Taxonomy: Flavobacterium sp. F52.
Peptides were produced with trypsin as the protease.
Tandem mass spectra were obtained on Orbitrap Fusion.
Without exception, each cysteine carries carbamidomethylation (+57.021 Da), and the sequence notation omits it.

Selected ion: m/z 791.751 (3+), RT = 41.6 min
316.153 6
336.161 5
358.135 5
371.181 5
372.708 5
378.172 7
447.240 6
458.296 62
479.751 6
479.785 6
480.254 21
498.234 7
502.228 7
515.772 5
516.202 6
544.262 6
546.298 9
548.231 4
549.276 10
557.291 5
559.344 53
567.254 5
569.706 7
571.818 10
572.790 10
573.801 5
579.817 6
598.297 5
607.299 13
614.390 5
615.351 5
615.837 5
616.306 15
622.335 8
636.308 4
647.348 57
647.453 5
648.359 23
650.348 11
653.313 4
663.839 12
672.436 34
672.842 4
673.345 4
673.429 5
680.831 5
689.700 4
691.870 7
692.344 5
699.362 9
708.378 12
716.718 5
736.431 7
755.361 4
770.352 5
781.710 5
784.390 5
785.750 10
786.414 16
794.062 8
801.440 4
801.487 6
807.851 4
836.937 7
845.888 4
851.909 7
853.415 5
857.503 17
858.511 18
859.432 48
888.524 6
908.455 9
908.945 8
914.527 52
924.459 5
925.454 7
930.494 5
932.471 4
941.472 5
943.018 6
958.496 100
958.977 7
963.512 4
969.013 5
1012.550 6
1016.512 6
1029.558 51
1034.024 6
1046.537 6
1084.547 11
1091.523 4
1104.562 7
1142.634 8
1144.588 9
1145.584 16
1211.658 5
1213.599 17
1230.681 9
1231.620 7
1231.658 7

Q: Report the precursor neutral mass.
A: The value is 2372.231 Da, the product of (m/z − 1.00728) and 3.

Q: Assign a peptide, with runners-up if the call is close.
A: RFELTPDVWSIDGGQLTPTLK 99%

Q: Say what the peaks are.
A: b8+ 958.496, y4+ 458.296, b5+ 647.348, y5+ 559.344, y9+ 914.527, y10+ 1029.558, b7+ 859.432, y6+ 672.436, y8+ M+1 858.511, y8+ 857.503, b10-H2O+ 1213.599, b10++ 616.306, b10-H2O++ 607.299, b11-H2O++ 663.839, y13++ 708.378, b9++ 572.790, y11++ 571.818, precursor-H2O+++ 785.750, y13-H2O++ 699.362, b4+ 546.298, b9+ 1144.588, y11+ 1142.634, b10+ 1231.620, internal-WSID 502.228, internal-PDVW 498.234, b8++ 479.751, b6++ 372.708, y12++ 615.351, internal-DGGQ 358.135, b8-NH3+ 941.472, y12-H2O+ 1211.658, b11++ 672.842, b11++ M+1 673.345